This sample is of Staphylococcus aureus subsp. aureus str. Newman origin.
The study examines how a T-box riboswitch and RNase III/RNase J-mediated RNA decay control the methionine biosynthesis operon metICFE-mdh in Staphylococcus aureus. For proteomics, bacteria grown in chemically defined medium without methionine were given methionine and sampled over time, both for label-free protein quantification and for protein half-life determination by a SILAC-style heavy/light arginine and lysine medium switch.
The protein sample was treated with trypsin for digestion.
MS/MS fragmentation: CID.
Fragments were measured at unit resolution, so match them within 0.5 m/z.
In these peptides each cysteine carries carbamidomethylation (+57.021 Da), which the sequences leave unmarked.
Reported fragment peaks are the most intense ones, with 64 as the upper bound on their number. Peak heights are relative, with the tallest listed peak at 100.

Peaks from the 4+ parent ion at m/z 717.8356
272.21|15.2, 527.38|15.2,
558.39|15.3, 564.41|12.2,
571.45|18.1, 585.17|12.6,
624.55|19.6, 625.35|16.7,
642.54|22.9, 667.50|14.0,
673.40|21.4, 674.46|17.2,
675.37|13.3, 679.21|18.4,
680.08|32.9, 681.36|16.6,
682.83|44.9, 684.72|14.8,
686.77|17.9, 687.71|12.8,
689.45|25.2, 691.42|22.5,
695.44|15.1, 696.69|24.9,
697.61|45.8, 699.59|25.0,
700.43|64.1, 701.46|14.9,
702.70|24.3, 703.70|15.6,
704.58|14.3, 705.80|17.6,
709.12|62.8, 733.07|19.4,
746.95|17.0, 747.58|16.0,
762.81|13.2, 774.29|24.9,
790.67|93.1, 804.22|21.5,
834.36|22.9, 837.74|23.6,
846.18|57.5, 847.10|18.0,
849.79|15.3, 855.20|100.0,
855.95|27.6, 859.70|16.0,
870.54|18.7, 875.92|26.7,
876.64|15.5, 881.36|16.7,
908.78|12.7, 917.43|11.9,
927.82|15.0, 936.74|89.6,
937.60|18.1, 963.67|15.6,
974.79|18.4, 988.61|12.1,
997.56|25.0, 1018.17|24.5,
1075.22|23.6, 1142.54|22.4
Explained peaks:
| m/z | ion |
|---|---|
| 673.40 | y5 |
| 774.29 | y6 +T |
| 697.61 | y11^2+ |
| 746.95 | y12^2+ +V |
| 790.67 | y13^2+ +S |
| 855.20 | y14^2+ +E |
| 936.74 | y15^2+ +Y |
| 1018.17 | y16^2+ +Y |
| 1075.22 | y17^2+ +N |
| 875.92 | y21^3+ |
| 834.36 | b7 |
| 997.56 | b8 +Y |
| 917.43 | b15^2+ |
| 974.79 | b16^2+ +N |
| 1142.54 | b9-18 |
Possible sequences:
- DKDTFLNYYESVDKDNFTNQHFK - 99%
Modified residues: none
Theoretical neutral mass: 2867.3039 Da
Precursor mass error: +3.3 ppm
Share of listed intensity explained: 36%
Cleavages seen: 12 of 22
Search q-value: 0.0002
Stretches of unproven order: D1-K2, D3-L6, D13-D15, N19-K23